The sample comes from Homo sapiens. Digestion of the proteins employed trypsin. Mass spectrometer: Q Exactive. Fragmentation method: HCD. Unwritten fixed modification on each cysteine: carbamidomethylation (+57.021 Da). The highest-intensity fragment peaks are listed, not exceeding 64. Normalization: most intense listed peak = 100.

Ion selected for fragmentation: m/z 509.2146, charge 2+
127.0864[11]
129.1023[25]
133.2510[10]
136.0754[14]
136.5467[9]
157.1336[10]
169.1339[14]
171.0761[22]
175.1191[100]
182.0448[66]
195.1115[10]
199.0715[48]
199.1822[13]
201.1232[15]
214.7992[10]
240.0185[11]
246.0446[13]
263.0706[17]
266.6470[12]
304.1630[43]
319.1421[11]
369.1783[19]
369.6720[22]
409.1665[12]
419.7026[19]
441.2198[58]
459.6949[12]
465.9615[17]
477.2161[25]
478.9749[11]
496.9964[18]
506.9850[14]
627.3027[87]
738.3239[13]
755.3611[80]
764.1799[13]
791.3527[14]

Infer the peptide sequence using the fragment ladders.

The precursor ion (m/z 509.2146, charge 2+) has a neutral mass of 1016.415 Da.

Reading the y ions from the C-terminus, with water plus a proton (19.018) as the start:
y1 175.1191: +156.1013 = R
y2 304.1630: +129.0439 = maybe E
y3 441.2198: +137.0568 = H
y4 627.3027: +186.0829 = W
y5 755.3611: +128.0584 = Q
Remainder from the last y ion to MH+: 262.06 = a gap, perhaps D + M(+15.99)

These singly charged ions give only part of the sequence: (262.06 Da)QWH(129.0439 Da)R.

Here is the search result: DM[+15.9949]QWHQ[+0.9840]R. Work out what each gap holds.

262.06 Da is DM[+15.9949], whose residues add up to 262.062.
129.0439 Da is Q[+0.9840], whose residues add up to 129.043.
The peptide's calculated mass is 1016.413 Da.

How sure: secure
Fragment assignments: 175.12 [y1]; 199.07 [b2-CH4SO]; 263.07 [b2]; 304.16 [y2]; 369.67 [y5-NH3++]; 441.22 [y3]; 477.22 [p-CH4SO++]; 627.30 [y4]; 755.36 [y5]